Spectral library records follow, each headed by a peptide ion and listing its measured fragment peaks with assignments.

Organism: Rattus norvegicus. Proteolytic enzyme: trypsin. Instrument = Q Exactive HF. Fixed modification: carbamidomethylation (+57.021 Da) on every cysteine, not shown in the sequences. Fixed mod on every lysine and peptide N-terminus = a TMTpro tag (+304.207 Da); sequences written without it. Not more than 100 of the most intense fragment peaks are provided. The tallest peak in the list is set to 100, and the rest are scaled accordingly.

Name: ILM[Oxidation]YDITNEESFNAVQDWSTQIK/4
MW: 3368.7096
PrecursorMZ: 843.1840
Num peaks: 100
119.082 3
120.081 14 Imm-F
136.076 15 Imm-Y
158.092 2 int. NA-CO
159.092 27 Imm-W
171.076 3
186.087 4 int. NA
197.128 4 int. IT-H2O
199.071 3
201.123 3
207.113 3
215.139 2 int. IT
216.098 7 int. TN
226.082 4 int. NE-H2O
227.066 2
228.134 3 int. VQ
230.114 6 int. TQ
230.170 4
233.180 2
244.093 14 int. NE
262.119 5 int. FN
274.120 5 int. WS
279.098 11 int. YD
285.156 5 int. NAV
299.135 3
302.114 4 int. DW
305.215 6 intact tag
328.115 4
333.156 6 int. FNA
343.162 5 int. VQD
345.140 7 int. TNE
349.151 4 int. SFN
373.135 3 int. NEE
388.288 3
390.304 5 a1
402.178 3
414.197 3 int. AVQD
418.299 25 b1
420.188 7 int. SFNA
426.133 5 int. M[Oxidation]YD
430.173 4 int. QDW
450.318 3
451.320 100 y1
474.182 3 int. TNEE
528.241 3
531.221 4
531.383 38 b2
539.216 3 int. LM[Oxidation]YD
549.231 3
563.402 2
564.405 64 y2
614.421 7 b3-CH4SO
622.386 3
660.263 2
674.454 6 y3-H2O
675.438 9 y3-NH3
678.419 62 b3
692.464 20 y3
749.489 2
777.485 3 b4-CH4SO
782.416 2
792.319 2
793.511 22 y4
813.488 3 a4
827.497 2
841.482 15 b4
863.519 3 y5-NH3
870.450 4
880.543 24 y5
892.511 25 b5-CH4SO
893.363 2
956.509 66 b5
1005.595 6 b6-CH4SO
1041.598 5 a6
1066.625 7 y6
1069.594 32 b6
1088.634 3
1091.593 2
1106.644 7 b7-CH4SO
1152.631 13 b7-H2O
1170.641 29 b7
1181.650 7 y7
1204.675 3
1267.665 3 b8-NH3
1284.683 5 b8
1292.687 3 y8-NH3
1309.710 6 y8
1349.729 7 b9-CH4SO
1395.709 5 b9-H2O
1413.728 30 b9
1507.732 2
1525.748 7 b10-NH3
1542.768 3 b10
1594.767 6
1612.781 3 b11-NH3
1879.931 2
1897.955 3 b14-CH4SO
1926.913 3
1944.929 9 b14-NH3
1961.948 13 b14
ID confidence: 99%

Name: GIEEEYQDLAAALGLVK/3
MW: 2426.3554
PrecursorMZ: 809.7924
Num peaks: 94
110.071 1
120.081 5
136.076 28 Imm-Y
143.082 1 int. AA
157.134 1 int. LA-CO
159.092 1
181.097 1
185.128 2 int. LA
201.123 2 int. DL-CO
214.119 1 int. AAA
226.082 1
227.066 2
229.118 2 int. DL
230.170 4
232.177 1
233.180 2
242.150 2 int. ALG
244.093 18 int. QD
259.093 2 int. EE
284.195 1 int. LGL
292.130 8 int. YQ
300.156 3 int. DLA
305.215 4 intact tag
313.187 1 int. AALG
323.225 2
348.257 2
357.177 3 int. QDL
362.236 1 b1
371.193 1 int. DLAA
388.288 2
390.130 6
403.161 1
407.156 20 int. YQD
418.299 2
428.214 1 int. QDLA
450.317 3
451.320 51 y1
461.304 1
475.320 8 b2
518.189 1
536.199 4 int. EYQD
549.386 2
550.389 41 y2
564.404 2
604.363 15 b3
618.414 2
663.473 16 y3
665.242 3
719.492 3
720.495 58 y4
731.500 1
732.405 1
732.501 3
733.406 25 b4
774.469 1
794.283 2
833.579 16 y5
834.455 2 a5
844.437 5 b5-H2O
861.446 4
862.448 100 b5
904.615 9 y6
975.653 6 y7
992.584 4
997.508 1
997.516 2 a6
1007.501 6 b6-H2O
1025.512 68 b6
1042.537 2
1046.689 3 y8
1087.587 1
1106.669 2
1128.617 1
1135.560 3 b7-H2O
1153.571 19 b7
1200.671 1
1249.584 5
1268.598 99 b8
1283.740 1
1353.683 1 a9
1363.669 2 b9-H2O
1381.682 30 b9
1434.706 3 b10-H2O
1452.719 27 b10
1479.860 1
1485.804 2
1505.746 2 b11-H2O
1523.756 8 b11
1594.794 3 b12
1598.888 2
1880.023 2
2266.353 4
2270.368 5
2426.489 8
ID confidence: 99%

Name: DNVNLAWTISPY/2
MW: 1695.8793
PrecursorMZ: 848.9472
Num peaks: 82
110.071 1
120.081 3
136.076 5 Imm-Y
157.097 12 int. SP-CO
159.092 32 Imm-W
165.055 1
175.119 1
182.081 4 y1
185.092 9 int. SP
187.144 3 int. TI-CO
200.139 1 int. NL-CO
201.123 3 int. IS
215.139 2 int. TI
224.103 2
228.134 1 int. NL
230.170 2
233.128 1
233.180 1
253.097 4
258.124 2 int. AW
270.124 5 int. WT-H2O
279.134 77 y2
284.161 1 int. TIS-H2O
288.134 3 int. WT
302.172 4 int. TIS
305.215 2 intact tag
323.225 1
341.161 2 int. AWT-H2O
348.156 1 y3-H2O
359.172 1 int. AWT
365.688 2
366.166 19 y3
383.208 2
408.233 2
418.299 1
420.242 8 b1
451.320 3
457.749 1
488.250 1 int. WTIS
505.331 1
531.382 2
534.285 12 b2
545.298 1
605.358 6 a3
633.353 26 b3
719.401 2 a4
730.367 1 b4-NH3
746.393 3
747.396 82 b4
808.442 2
816.493 1
832.485 10 a5
843.452 2 b5-NH3
859.479 2
860.480 69 b5
886.495 1
903.523 5 a6
913.508 1 b6-H2O
914.491 5 b6-NH3
930.516 3
931.517 100 b6
988.541 1
1054.550 1
1071.576 21
1073.610 2
1089.598 9 a7
1100.573 2 b7-NH3
1117.597 20 b7
1156.667 1
1173.617 4
1183.610 2
1190.650 1 a8
1200.633 22 b8-H2O
1218.644 13 b8
1285.723 1
1313.718 4 b9-H2O
1331.730 2 b9
1400.748 2 b10-H2O
1418.761 2 b10
1910.880 1
2384.122 1
2524.217 1
ID confidence: 99%

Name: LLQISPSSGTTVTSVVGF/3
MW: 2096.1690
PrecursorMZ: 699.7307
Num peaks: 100
110.071 2
120.081 18 Imm-F
136.076 4
157.097 6 int. VG
159.092 2
159.113 2 int. SV-CO
166.086 18 y1
167.082 2 int. SP-H2O
171.076 2
171.149 2
173.128 3 int. IS-CO
177.102 5
183.113 2 int. IS-H2O
185.092 5 int. SP
187.108 2 int. SV
197.128 2
201.123 6 int. IS
223.108 16 y2
230.170 2
242.150 2 int. LQ
254.114 3 int. SPS-H2O
270.145 3
272.124 2 int. SPS
284.161 2
305.215 3 intact tag
311.135 4
312.155 2
322.176 5 y3
323.225 2
329.146 3 int. PSSG
348.257 10
366.267 2
390.304 4 a1
412.183 5
418.299 27 b1
421.277 2
428.213 2
430.193 3 int. PSSGT
451.320 5
489.336 4
495.221 8
499.215 2
511.251 2
513.232 8
529.261 1
531.242 4 int. PSSGTT
531.383 41 b2
543.310 2
548.409 7
582.252 3
594.288 2
600.263 3
602.315 1
612.299 7
630.309 6
631.446 5 a3
658.438 2
659.441 100 b3
681.321 2
695.336 2
713.348 8
717.341 2
731.358 3
744.530 3 a4
764.354 2
772.525 41 b4
782.368 9
800.379 10
802.479 2
808.427 2
818.389 3
820.489 3
831.563 3 a5
841.546 11 b5-H2O
842.530 2 b5-NH3
859.557 74 b5
869.400 3
881.436 2
887.407 2
899.447 5
917.458 2
990.539 1
1025.628 2 b7-H2O
1043.644 6 b7
1054.533 2 y11
1112.664 3 b8-H2O
1130.674 3 b8
1158.621 2
1169.683 3 b9-H2O
1187.698 3 b9
1242.595 2
1270.733 2 b10-H2O
1288.746 3 b10
1305.699 2
1335.760 2
1353.771 7
1371.781 12 b11-H2O
1398.748 18
1424.843 2
1452.841 2
ID confidence: 99%

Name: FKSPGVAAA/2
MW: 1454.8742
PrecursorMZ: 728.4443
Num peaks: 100
110.071 14
115.087 6
120.081 7 Imm-F
136.076 5
141.102 3
143.081 4 y2-H2O
155.081 5
157.097 3
169.097 2
175.119 9
185.092 3
212.103 2
226.119 4
227.103 4
230.170 17
232.177 8
233.180 10
241.082 3
254.150 5 int. PGV
274.690 3
305.214 18 intact tag
323.225 19
325.188 4 int. PGVA
348.256 4
388.289 9
418.298 4
424.288 6 a1
440.283 3
442.796 5
443.297 6
451.320 9
452.283 15 b1
469.309 3
485.272 9 y6
486.312 12
490.295 4
520.340 5
548.373 10
572.304 3 y7
578.310 2
579.376 2
594.288 4
621.354 3
634.372 8
634.907 7
636.315 4
649.351 5
649.399 4
693.356 6
720.384 5
723.450 2
724.451 16
783.486 5
786.497 4
793.472 10
796.482 9
799.378 4
810.480 4
811.482 10
812.486 43
841.485 3
845.895 2
849.426 5
856.590 3 a2
884.585 8 b2
943.623 9 a3
965.553 3
966.557 10
971.618 8 b3
972.620 14
978.470 3
1004.607 9 y8
1036.631 32
1064.627 21
1067.636 27
1094.629 3
1106.526 3
1107.666 3
1110.678 5
1125.691 53 b5
1135.667 17
1138.674 20
1151.678 4
1178.706 4
1181.716 4
1196.765 51 a6
1206.700 12
1209.709 17
1224.709 8
1224.760 69 b6
1227.724 5
1278.733 5
1280.744 5
1295.747 68
1295.797 67 b7
1298.757 100
1338.843 4
1367.837 29
1384.846 5
1437.875 4
ID confidence: 99%